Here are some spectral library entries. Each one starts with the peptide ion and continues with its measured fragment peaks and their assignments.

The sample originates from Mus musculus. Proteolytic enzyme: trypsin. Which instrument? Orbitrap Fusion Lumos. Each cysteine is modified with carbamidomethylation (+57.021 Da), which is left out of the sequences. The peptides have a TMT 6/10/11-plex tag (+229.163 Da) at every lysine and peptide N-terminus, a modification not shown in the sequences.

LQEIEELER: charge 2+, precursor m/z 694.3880
133.099,125
158.093,223 (y1-17)
175.119,999 (y1)
178.303,139
188.160,137
201.470,125
215.139,151
230.170,990 (cleaved tag)
258.109,152 (internal QE)
269.125,126
295.273,127
303.171,130
305.941,134
315.259,331 (a1)
343.255,276 (b1)
376.277,150
417.246,133 (y3)
445.694,136
471.314,203 (b2)
560.278,138
572.358,196 (a3)
594.197,121
596.423,131
600.356,725 (b3)
610.726,121
628.160,125
713.439,170 (b4)
776.519,141
788.417,227 (y6)
842.479,178 (b5)
971.525,339 (b6)
1045.520,266 (y8)
1084.612,149 (b7)
1122.023,141
1200.870,146
1229.638,233
1230.631,392
1232.646,306
1324.887,152
1330.079,128
Match confidence: 99%

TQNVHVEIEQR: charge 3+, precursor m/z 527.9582
133.043,99
143.118,105
155.082,191
158.093,83 (y1-17)
169.134,79
171.113,829
175.119,440 (y1)
199.108,921
209.140,119 (internal VH-28)
212.140,64
230.171,86 (cleaved tag)
237.135,82 (internal VH)
255.146,72
272.172,102
276.066,172
286.152,97 (y2-17)
298.177,76
303.178,285 (y2)
331.219,78 (b1)
351.215,65
352.199,401
369.226,735
375.135,123
391.231,99
405.228,184 (b5(2+))
459.278,349 (b2)
482.310,999
519.284,100 (b7(2+))
545.305,120 (y4)
545.327,132 (a3)
573.321,982 (b3)
597.337,233
644.395,340 (a4)
656.339,68 (y5-18)
672.390,636 (b4)
674.349,415 (y5)
757.368,595
773.417,461 (y6)
856.436,357
910.476,207 (y7)
Match confidence: 99%

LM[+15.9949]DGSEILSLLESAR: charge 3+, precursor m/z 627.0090
120.081,180
146.641,113
158.093,262 (y1-17)
175.119,526 (y1)
178.300,189
197.129,107
199.072,183 (internal SE-18)
217.083,119 (internal SE)
225.197,139
230.171,660 (cleaved tag)
248.181,568
253.191,144
300.331,110
315.261,143 (a1)
333.189,133 (y3)
343.256,235 (b1)
376.277,265
462.231,253 (y4)
477.574,112
575.315,468 (y5)
605.317,247 (b3)
629.332,105 (y12-17(2+))
657.011,103
660.333,119
662.338,163 (b4)
684.445,158
688.403,117 (y6)
731.363,143 (b5-18)
749.372,265 (b5)
769.503,222
775.432,764 (y7)
786.421,210
814.417,431 (b6-64)
850.419,204 (a6)
860.403,106 (b6-18)
878.414,999 (b6)
888.517,304 (y8)
991.496,300 (b7)
1320.305,122
1813.198,111
Match confidence: 99%

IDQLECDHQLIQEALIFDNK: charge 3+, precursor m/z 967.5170
120.081,137 (immonium F)
136.076,88
175.119,82
225.098,81
230.171,999 (cleaved tag)
242.150,70 (internal QL)
266.125,81 (internal HQ)
287.192,109
315.260,99 (a1)
343.255,121 (b1)
376.276,302 (y1)
458.282,402 (b2)
490.320,519 (y2)
558.346,106 (a3)
574.377,191
586.341,273 (b3)
602.372,144
605.347,157 (y3)
606.798,422
620.303,71
620.797,338 (b8(2+))
629.309,625
670.828,160
676.320,72
684.825,610 (b9(2+))
699.425,237 (b4)
719.357,72
741.367,132 (b10(2+))
752.415,317 (y4)
828.467,296 (b5)
843.515,159
865.500,132 (y5)
918.444,95
978.584,99 (y6)
988.494,140 (b6)
1016.609,90
1017.613,97
1103.525,746 (b7)
1240.584,114 (b8)
1261.683,70
Match confidence: 99%

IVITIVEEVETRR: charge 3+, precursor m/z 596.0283
120.081,195
136.076,225
175.119,712 (y1)
185.165,132 (internal VI-28)
191.082,102
201.124,97 (internal VE-28)
213.160,93 (internal VI)
215.139,99 (internal IT)
216.638,169 (y3(2+))
229.119,104 (internal VE)
230.171,660 (cleaved tag)
315.260,246 (a1)
330.694,223 (y5(2+))
333.156,95
343.255,399 (b1)
358.162,103 (internal VEE)
376.276,159
395.215,150 (y6(2+))
432.269,91 (y3)
442.323,655 (b2)
544.285,134 (y4-17)
555.408,609 (b3)
612.429,109
638.445,476 (b4-18)
643.354,111 (y5-17)
656.456,999 (b4)
660.380,99 (y5)
672.879,95 (y11(2+))
722.414,122 (y12(2+))
751.528,229 (b5-18)
769.539,388 (b5)
772.396,115 (y6-17)
814.975,125
815.480,188
868.608,159 (b6)
901.439,181 (y7-17)
1000.508,190 (y8-17)
1017.533,93 (y8)
1214.639,106 (y10-17)
1231.664,101 (y10)
Match confidence: 99%